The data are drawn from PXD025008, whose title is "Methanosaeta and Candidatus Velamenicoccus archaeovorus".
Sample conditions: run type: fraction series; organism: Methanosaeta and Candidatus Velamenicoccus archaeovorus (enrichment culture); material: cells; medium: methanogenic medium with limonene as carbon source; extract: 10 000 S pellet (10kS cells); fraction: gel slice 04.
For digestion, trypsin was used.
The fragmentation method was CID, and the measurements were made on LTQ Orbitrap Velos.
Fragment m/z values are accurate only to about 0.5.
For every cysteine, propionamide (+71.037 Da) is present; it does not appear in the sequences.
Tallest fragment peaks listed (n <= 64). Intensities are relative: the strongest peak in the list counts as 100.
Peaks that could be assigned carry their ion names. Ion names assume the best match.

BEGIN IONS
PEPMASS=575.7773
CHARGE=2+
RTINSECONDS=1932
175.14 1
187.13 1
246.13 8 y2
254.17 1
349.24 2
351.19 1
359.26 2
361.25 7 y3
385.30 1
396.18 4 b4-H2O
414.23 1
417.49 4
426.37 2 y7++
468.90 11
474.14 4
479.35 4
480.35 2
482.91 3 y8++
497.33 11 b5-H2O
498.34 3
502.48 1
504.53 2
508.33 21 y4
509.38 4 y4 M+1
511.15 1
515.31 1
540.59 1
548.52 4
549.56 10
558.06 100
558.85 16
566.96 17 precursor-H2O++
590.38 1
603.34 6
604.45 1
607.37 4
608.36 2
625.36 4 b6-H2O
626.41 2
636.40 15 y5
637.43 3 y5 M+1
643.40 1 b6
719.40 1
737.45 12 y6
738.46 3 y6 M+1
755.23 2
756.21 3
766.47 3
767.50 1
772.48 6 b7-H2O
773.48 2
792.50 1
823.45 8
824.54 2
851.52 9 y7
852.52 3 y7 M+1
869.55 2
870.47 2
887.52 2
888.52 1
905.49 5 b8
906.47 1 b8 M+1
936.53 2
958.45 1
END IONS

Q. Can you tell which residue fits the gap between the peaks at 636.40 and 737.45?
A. Gap of 101.05 observed, consistent with residue mass 101.05 for threonine (T).

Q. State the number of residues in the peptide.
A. It has 10 residues.

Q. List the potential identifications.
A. EGLNTQFDAR, 99%

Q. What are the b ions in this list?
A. b6 and b8.

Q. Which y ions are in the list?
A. y2, y3, y4, y5, y6, y7 and y8.

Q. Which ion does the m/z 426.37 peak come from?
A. What appears at m/z 426.37 is y7++, namely the last 7 residues (NTQFDAR), charge 2+.

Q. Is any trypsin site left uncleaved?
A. Zero.